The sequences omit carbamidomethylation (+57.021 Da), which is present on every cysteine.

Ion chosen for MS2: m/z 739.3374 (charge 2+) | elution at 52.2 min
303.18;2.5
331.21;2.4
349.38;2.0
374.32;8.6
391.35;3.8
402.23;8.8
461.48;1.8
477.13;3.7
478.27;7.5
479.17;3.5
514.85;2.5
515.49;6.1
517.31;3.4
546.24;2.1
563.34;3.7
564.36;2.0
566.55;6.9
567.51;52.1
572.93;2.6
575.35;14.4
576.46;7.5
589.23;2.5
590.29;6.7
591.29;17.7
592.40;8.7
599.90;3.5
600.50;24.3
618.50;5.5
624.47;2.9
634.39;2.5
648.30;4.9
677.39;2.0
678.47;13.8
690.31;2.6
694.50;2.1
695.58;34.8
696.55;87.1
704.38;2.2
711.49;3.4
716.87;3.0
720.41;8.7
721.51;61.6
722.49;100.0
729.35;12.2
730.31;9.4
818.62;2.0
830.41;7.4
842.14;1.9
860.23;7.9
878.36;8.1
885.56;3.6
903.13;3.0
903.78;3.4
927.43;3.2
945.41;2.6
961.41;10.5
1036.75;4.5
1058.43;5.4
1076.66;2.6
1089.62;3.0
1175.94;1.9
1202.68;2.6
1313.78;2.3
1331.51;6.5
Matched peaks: y5+ = 600.50, y6+ = 729.35, y8+ = 961.41, b7+ = 878.36, b7-H2O+ = 860.23, y7+ = 830.41, b11+ = 1331.51, b5+ = 648.30, b4+ = 517.31, y9+ = 1089.62, y10+ = 1202.68
Assignment: DCLQMTEPQDIK (prob. 0.90)
Modifications: only the fixed ones
Cleavages seen: 7 of 11
Order not shown by the fragments: D1-C2, P8-I11

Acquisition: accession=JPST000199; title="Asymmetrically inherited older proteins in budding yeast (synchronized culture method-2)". Species: Saccharomyces cerevisiae. Sample conditions: run type: fraction series; material: daughter cells; time: one synchronized cell cycle from virgin G1 cells; fraction: 1. The enzyme used for digestion was trypsin. Acquired on LTQ Orbitrap. Low-resolution MS/MS; allow 0.5 m/z on fragment masses.